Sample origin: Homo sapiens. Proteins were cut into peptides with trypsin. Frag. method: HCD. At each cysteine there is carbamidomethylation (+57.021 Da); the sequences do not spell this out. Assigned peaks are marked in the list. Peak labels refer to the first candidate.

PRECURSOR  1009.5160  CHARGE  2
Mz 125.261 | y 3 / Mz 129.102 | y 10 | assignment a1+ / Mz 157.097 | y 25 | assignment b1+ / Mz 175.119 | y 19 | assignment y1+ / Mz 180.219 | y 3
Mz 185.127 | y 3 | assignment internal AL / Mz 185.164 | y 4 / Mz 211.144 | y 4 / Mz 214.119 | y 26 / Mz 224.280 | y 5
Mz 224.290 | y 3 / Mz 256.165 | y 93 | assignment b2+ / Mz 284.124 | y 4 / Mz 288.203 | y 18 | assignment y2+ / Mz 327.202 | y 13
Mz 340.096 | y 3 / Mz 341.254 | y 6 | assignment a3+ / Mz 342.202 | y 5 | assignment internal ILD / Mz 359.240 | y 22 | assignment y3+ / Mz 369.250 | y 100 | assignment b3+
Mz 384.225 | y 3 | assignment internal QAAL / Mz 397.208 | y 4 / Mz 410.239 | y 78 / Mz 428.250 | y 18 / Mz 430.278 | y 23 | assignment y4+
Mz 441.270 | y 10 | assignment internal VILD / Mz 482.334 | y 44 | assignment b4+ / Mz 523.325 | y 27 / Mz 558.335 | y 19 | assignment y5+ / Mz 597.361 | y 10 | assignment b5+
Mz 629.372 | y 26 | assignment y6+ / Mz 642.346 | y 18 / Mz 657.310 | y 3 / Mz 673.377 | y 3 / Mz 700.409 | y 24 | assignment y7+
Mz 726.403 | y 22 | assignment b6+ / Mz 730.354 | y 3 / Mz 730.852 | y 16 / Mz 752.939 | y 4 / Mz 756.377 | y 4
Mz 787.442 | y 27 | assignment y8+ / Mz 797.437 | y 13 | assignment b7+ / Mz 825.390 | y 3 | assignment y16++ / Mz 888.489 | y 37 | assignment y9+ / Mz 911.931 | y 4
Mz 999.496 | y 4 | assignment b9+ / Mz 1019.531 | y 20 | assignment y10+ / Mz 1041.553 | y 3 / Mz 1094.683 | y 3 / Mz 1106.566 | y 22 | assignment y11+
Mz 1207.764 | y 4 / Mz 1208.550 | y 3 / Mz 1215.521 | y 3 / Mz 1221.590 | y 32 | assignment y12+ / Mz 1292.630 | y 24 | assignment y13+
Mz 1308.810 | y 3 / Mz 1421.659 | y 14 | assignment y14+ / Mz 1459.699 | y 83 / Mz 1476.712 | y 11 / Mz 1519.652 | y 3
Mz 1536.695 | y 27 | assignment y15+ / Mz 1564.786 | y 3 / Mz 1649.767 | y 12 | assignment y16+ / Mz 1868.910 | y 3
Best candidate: (+43.01)-IVILDEADSMTSAAQAALR [99%]
Theoretical neutral mass: 2017.0150 Da; Mass error: +1.2 ppm; Explained intensity: 66%; Order not fixed by the main ion series: none